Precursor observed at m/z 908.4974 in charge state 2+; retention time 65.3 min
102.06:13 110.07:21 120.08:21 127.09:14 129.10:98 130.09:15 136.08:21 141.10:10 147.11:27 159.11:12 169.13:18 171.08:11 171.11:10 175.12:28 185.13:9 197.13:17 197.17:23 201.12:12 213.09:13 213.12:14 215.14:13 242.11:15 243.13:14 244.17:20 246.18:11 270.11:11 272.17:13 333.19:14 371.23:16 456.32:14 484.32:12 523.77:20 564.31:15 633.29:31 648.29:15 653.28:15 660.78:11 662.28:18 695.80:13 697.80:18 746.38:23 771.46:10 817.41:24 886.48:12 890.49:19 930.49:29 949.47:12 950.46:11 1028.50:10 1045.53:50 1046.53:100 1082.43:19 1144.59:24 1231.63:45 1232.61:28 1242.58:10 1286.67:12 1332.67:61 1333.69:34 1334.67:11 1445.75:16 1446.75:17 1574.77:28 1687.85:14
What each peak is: [(1332.67, "y13"), (1045.53, "y10"), (1231.63, "y12"), (633.29, "y6"), (930.49, "y9"), (175.12, "y1"), (817.41, "y8"), (1144.59, "y11"), (746.38, "y7"), (1446.75, "y14+i"), (1445.75, "y14"), (371.23, "b3"), (456.32, "a4"), (333.19, "y3"), (102.06, "E immonium"), (484.32, "b4"), (886.48, "b8"), (1028.50, "y10-NH3"), (771.46, "b7")]
Proposed peptides:
1. KIEITSVDLALGNETGR [99%]
Chemical formula: C77H134N22O28
Precursor mass error: +3.6 ppm
Cleavages seen: 11 of 16
From protein: Trafficking protein particle complex subunit 11 (TRAPPC11, Q7Z392)
Organism: Homo sapiens
Measured neutral mass: 1814.980 Da

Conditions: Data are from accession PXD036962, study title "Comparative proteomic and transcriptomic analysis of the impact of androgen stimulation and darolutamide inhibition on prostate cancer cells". The specimen is from Homo sapiens. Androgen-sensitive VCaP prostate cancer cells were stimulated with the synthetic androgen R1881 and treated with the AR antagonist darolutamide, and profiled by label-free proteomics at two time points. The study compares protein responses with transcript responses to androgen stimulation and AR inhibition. Experimental condition: strain: VCaP; material: prostate cancer cell line. The digesting enzyme was trypsin. How were the spectra acquired? On Q Exactive Plus, using HCD.